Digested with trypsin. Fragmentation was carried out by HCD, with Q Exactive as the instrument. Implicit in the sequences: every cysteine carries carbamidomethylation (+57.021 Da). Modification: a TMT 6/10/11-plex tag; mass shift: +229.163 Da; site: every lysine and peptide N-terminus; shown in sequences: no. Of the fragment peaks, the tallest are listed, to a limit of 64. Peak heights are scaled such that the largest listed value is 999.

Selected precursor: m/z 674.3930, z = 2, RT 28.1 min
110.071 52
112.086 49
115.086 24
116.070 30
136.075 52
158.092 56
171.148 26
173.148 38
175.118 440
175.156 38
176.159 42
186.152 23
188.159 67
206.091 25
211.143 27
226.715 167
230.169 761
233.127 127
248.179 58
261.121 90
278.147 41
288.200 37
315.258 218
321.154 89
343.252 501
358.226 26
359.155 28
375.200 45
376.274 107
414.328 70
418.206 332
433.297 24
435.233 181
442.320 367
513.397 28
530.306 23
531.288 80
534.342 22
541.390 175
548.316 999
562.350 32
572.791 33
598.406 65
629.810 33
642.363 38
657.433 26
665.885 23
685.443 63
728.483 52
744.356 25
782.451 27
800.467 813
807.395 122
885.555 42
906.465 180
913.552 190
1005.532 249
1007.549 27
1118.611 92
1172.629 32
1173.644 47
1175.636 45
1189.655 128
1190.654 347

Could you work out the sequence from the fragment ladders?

A precursor at m/z 674.3930 with charge 2+ means a neutral mass of 1346.771 Da.

y series, C-terminal residue first, counted from water plus a proton (19.018):
y1 175.118: +156.100 = R
y3 435.233: +260.115 = possibly L/I + M(+15.99), or P + Y
y4 548.316: +113.083 = L/I
y ion 807.395: +259.079 = a gap, left open
y ion 906.465: +99.070 = V
y ion 1005.532: +99.067 = V
Gap between the last y ion and the whole peptide (MH+): 342.25 = L/I with the terminal +229.16

The b ladder begins at 1.007 (a proton) and is read from the N-terminus:
b1 343.252: +342.245 = L/I with the terminal +229.16
b2 442.320: +99.068 = V
b3 541.390: +99.070 = V
b4 598.406: +57.016 = G
b5 685.443: +87.037 = S
b6 800.467: +115.024 = D
b7 913.552: +113.085 = L/I
Interval from the last b ion to the full peptide (MH+ less H2O): 416.22 = a gap, left open

Together the steps give LVVGSDL<260.115>R, with each open stretch written as its mass. Read L as L or I.

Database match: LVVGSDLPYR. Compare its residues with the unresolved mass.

- PY: calculated 260.116, observed 260.115
Whole peptide: calculated 1346.776 Da, measured 1346.771.

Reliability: almost certain, 99%
Ions assigned: imm. R-NH3 112.09, imm. Y 136.08, y1-NH3+ 158.09, y1+ 175.12, int. LP 211.14, intact tag 230.17, int. PY-CO 233.13, int. PY 261.12, a1+ 315.26, y2-NH3+ 321.15, b1+ 343.25, int. VGSD 359.16, a2+ 414.33, y3-NH3+ 418.21, y3+ 435.23, b2+ 442.32, a3+ 513.40, y4-H2O+ 530.31, y4-NH3+ 531.29, b3+ 541.39, y4+ 548.32, b4+ 598.41, prec-NH3++ 665.89, b5+ 685.44, b6-H2O+ 782.45, b6+ 800.47, y7+ 807.40, a7+ 885.56, y8+ 906.47, b7+ 913.55, y9+ 1005.53